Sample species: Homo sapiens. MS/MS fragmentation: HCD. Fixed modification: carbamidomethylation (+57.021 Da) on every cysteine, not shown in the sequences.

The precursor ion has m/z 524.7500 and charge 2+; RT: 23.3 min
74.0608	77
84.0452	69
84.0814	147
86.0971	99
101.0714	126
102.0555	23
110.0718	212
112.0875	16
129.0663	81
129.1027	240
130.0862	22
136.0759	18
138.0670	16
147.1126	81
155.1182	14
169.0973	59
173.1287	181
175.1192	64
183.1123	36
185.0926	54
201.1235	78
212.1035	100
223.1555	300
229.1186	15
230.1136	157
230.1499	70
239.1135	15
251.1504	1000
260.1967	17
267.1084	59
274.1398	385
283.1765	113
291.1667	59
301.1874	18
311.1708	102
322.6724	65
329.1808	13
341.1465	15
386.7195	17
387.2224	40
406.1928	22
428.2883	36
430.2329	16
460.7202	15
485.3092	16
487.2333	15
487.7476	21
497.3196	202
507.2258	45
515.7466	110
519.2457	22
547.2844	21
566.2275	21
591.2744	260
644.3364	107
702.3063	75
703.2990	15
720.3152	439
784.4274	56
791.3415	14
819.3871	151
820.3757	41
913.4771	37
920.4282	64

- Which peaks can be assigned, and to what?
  {"y1": 147.1126, "y3": 291.1667, "y4": 406.1928, "y6": 591.2744, "y7": 720.3152, "y8": 819.3871, "y9": 920.4282, "y9^2": 460.7202, "b2": 129.0663, "b3": 230.1136, "b4": 329.1808, "y1-H2O": 129.1027, "y1-NH3": 130.0862, "y3-NH3": 274.1398, "y7-H2O": 702.3063, "y10-H2O^2": 487.2333, "b3-H2O": 212.1035, "b4-H2O": 311.1708, "a2": 101.0714, "a4": 301.1874, "p-H2O^2": 515.7466, "T immonium": 74.0608, "E-H2O immonium": 84.0452, "K-NH3 immonium": 84.0814, "E immonium": 102.0555}

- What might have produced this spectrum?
  GATVEGQN(deam)GSK [0.98]

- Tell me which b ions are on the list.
  b2, b3 and b4.

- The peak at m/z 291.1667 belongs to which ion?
  What appears at m/z 291.1667 is y3, namely the last 3 residues (GSK), charge 1+.